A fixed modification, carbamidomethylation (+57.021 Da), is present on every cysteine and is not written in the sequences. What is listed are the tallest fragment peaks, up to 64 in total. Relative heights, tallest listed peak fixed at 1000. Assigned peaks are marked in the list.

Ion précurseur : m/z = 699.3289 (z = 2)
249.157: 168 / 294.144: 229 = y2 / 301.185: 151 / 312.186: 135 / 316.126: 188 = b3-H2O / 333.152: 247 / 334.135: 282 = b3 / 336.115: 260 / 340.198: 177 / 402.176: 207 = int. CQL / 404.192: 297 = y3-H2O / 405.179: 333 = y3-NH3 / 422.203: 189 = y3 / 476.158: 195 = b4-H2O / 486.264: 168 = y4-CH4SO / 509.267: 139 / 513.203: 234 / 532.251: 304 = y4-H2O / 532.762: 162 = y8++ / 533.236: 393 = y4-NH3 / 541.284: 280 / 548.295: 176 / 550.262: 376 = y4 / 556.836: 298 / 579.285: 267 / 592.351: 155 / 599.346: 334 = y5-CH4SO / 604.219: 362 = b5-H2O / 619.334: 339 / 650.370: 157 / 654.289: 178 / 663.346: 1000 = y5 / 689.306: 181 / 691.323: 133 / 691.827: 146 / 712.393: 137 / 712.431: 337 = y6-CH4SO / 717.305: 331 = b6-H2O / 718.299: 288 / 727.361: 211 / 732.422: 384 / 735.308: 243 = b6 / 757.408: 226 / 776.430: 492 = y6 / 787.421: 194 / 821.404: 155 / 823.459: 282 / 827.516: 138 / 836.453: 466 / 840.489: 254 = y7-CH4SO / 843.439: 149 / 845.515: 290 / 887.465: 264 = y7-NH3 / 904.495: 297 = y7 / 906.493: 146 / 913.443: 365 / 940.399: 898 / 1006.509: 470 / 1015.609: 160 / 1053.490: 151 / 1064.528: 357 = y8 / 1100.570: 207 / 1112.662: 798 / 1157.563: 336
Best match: EGFCQLLQQM(ox)K
Posterior probability: 0.99
Mods: oxidation on M10
Chemical formula: C59H96N16O19S2
Monoisotopic mass: 1396.6479 Da
Share of listed intensity explained: 43%
Bonds covered: 7 of 10
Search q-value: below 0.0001
Protein: Phosphatidylinositol 3,4,5-trisphosphate 5-phosphatase 1 (Inpp5d, Q9ES52)
Residues: 385-395
Organism: Mus musculus
Order taken from the database: E1-F3, M10-K11

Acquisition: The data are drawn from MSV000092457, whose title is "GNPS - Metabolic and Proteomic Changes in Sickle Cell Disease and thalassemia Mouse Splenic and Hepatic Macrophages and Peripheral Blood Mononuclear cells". The biological source of the sample is Mus musculus. Recorded for this sample: material: spleen macrophages; health: beta-thalassemia; genotype: Hbbth3/+ (heterozygous beta1/beta2 globin deletion). Digestion protease: trypsin. Recorded on timsTOF Pro 2.